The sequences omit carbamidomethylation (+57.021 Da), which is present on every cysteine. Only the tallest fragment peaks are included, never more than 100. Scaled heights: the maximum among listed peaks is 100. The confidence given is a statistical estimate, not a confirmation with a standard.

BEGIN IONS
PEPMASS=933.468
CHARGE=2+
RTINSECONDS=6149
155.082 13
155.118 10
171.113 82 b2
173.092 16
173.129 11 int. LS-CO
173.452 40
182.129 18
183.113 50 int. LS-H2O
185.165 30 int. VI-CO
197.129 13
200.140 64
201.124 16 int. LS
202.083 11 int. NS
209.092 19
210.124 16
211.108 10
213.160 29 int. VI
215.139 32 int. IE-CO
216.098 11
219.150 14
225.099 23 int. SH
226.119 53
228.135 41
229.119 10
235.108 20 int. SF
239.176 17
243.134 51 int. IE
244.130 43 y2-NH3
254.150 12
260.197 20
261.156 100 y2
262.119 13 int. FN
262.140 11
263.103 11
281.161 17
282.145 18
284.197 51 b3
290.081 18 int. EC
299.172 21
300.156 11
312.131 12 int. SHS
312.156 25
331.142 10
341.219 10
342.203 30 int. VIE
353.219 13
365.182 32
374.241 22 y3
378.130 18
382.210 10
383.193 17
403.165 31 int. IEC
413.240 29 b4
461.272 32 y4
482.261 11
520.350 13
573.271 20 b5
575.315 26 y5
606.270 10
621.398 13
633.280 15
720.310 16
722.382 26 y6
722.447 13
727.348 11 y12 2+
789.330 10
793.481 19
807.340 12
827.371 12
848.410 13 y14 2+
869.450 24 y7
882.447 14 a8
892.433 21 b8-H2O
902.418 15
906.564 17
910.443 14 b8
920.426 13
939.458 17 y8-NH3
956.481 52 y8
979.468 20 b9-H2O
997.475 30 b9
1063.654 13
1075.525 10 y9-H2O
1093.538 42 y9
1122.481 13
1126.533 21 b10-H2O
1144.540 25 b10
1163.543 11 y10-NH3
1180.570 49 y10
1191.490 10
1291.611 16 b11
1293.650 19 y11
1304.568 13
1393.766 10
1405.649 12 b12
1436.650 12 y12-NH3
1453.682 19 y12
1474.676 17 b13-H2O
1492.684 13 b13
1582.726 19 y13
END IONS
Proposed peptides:
  AVIECLSHSFFNSLNK | secure
Mods: only the fixed ones
Chemical formula: C83H128N22O25S
Calculated mass: 1864.9142 Da
Matched intensity: 60%
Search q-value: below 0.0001
Precursor neutral mass: 1864.921 Da
Order not fixed by the main ion series: A1-V2, N15-K16
Likely also present: QVATATNDGVIATTFILK, 2+, precursor 932.01. Ions: 228.135 is b2; 260.197 is y2; 299.172 is b3; 520.350 is y4; 621.398 is y5; 722.447 is y6; 793.481 is y7; 906.564 is y8

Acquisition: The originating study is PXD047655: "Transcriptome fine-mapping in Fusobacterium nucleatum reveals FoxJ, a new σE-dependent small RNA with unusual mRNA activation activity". Sample organism: Fusobacterium nucleatum subsp. nucleatum ATCC 23726. Sample details: strain: ATCC 23726; material: cells; genome: NZ_CP028109.1. The peptides come from proteins digested with trypsin. Instrument: Orbitrap Fusion, HCD.